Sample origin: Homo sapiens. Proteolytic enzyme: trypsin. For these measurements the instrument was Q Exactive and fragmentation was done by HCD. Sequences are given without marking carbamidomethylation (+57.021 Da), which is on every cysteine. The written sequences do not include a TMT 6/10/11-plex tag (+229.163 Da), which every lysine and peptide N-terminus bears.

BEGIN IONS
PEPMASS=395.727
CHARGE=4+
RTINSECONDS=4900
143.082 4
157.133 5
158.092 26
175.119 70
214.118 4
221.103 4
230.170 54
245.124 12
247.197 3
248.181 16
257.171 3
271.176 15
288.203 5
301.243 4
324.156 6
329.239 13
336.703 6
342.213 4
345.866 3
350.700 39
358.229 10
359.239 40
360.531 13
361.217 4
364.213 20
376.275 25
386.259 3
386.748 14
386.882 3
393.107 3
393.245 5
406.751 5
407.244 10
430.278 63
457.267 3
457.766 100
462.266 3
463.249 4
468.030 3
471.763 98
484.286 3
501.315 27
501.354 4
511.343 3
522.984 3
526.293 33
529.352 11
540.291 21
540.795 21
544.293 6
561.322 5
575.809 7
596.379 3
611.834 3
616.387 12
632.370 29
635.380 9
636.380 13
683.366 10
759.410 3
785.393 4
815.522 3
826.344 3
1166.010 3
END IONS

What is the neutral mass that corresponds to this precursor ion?
The m/z less the proton mass (1.00728), all multiplied by 4, is 1578.879 Da.

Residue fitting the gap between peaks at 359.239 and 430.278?
Spacing 71.039 -> alanine (A), residue mass 71.037.

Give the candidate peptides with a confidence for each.
QGERLEHAAALR (near certain, 99%)

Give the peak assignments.
| m/z | ion |
|---|---|
| 143.082 | internal AA |
| 158.092 | y1-NH3 |
| 175.119 | y1 |
| 214.118 | internal AAA |
| 230.170 | cleaved tag |
| 271.176 | y2-NH3 |
| 288.203 | y2 |
| 342.213 | y3-NH3 |
| 350.700 | b4++ |
| 358.229 | b1 |
| 359.239 | y3 |
| 360.531 | b7+++ |
| 407.244 | b5++ |
| 430.278 | y4 |
| 463.249 | b6-NH3++ |
| 471.763 | b6++ |
| 484.286 | y5-NH3 |
| 501.315 | y5 |
| 540.291 | b7++ |
| 540.795 | b7++ isotope |
| 544.293 | b3 |
| 575.809 | b8++ |
| 611.834 | y11++ |
| 683.366 | b4-NH3 |

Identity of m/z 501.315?
The peak at m/z 501.315 is y5: the last 5 residues (AAALR), charge 1+.

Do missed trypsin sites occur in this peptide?
1, after R4.

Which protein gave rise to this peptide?
GRIP1-associated protein 1 (GRIPAP1, Q4V328), residues 300 to 311.